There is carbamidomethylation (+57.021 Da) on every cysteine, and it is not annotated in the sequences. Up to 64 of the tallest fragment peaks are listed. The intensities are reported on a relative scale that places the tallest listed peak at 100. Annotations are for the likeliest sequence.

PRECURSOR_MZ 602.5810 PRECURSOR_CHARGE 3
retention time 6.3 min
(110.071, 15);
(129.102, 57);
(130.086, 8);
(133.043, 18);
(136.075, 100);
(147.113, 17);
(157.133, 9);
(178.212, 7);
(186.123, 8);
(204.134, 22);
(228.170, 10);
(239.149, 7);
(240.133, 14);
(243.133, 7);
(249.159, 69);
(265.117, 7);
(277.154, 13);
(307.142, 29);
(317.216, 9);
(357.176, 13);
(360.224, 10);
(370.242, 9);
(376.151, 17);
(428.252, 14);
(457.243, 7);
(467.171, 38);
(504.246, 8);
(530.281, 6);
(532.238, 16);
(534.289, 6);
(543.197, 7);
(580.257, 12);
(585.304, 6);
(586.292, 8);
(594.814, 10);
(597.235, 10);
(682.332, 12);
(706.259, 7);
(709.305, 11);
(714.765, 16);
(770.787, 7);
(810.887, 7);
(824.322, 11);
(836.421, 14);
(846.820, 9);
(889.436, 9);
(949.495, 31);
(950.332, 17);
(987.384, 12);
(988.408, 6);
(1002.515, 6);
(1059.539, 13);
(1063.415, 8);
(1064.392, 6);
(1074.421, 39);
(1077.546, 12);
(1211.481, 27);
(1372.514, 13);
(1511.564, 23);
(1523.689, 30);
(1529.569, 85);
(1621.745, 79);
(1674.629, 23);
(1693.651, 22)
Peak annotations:
136.075 imm(Y)
1529.569 y12
249.159 a2
129.102 y1-H2O
1074.421 y8
467.171 y3
307.142 y2
1211.481 y9
1674.629 y13-H2O
1511.564 y12-H2O
133.043 imm(C(cam))
147.113 y1
714.765 y11^2+
110.071 imm(H)
277.154 b2
987.384 y7
580.257 y4
709.305 y5
824.322 y6
597.235 y9-H2O^2+
846.820 y13^2+
130.086 y1-NH3
243.133 EI internal
706.259 y11-NH3^2+
265.117 YT internal
Sequences that fit:
- LYTGCHSYDEICCK - 99%
Calculated monoisotopic mass: 1804.7219 Da
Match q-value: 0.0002
Order not fixed by the main ion series: G4-C5

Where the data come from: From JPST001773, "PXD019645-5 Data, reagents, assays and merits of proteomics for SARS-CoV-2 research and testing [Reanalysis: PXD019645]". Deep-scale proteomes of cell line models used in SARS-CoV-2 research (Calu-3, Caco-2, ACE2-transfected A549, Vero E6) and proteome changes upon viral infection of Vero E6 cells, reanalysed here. The proteins underwent trypsin digestion. Source instrument: Orbitrap Fusion Lumos.